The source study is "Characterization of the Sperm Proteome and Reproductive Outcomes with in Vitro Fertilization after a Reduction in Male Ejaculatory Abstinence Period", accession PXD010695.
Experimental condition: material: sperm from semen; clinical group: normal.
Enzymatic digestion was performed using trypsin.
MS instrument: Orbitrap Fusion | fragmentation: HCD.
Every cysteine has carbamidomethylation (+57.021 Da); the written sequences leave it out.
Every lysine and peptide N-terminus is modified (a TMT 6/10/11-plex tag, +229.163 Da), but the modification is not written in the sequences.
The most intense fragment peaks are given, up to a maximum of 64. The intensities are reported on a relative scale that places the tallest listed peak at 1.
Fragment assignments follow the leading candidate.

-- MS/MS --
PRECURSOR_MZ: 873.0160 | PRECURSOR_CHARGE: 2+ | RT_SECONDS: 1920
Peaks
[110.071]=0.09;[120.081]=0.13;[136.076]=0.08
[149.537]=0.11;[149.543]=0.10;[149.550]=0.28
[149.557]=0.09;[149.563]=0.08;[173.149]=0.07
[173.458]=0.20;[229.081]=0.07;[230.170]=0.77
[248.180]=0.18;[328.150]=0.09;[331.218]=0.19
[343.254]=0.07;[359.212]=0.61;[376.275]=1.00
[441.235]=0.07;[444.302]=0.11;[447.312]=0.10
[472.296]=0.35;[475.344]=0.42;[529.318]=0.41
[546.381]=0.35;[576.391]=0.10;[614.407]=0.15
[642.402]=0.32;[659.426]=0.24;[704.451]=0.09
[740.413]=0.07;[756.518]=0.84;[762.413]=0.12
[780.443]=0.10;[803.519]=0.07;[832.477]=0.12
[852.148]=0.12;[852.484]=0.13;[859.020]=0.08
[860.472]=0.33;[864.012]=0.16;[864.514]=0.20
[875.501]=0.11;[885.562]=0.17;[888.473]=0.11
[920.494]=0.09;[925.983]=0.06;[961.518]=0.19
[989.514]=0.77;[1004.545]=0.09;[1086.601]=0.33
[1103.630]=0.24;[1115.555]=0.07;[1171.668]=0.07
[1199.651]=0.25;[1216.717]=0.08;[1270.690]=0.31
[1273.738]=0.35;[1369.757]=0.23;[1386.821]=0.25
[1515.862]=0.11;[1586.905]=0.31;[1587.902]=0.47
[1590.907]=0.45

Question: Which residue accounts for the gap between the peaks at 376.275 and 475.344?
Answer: Gap: 99.069 | Match: valine (V) | Residue mass: 99.068

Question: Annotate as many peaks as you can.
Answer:
y1 376.275
y2 475.344
y3 546.381
y5 756.518
y6 885.562
y7 1103.630
y8 1216.717
y9 1273.738
y10 1386.821
b1 359.212
b2 472.296
b3 529.318
b4 642.402
b5 860.472
b6 989.514
b8 1199.651
b9 1270.690
b10 1369.757
y7-NH3 1086.601
a1 331.218
a2 444.302
a4 614.407
a5 832.477
a6 961.518
p-H2O++ 864.012
tag ion 230.170
p-H2O++ isotope 864.514

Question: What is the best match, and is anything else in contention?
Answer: ELGIW[+31.9898]EPLAVK (0.90)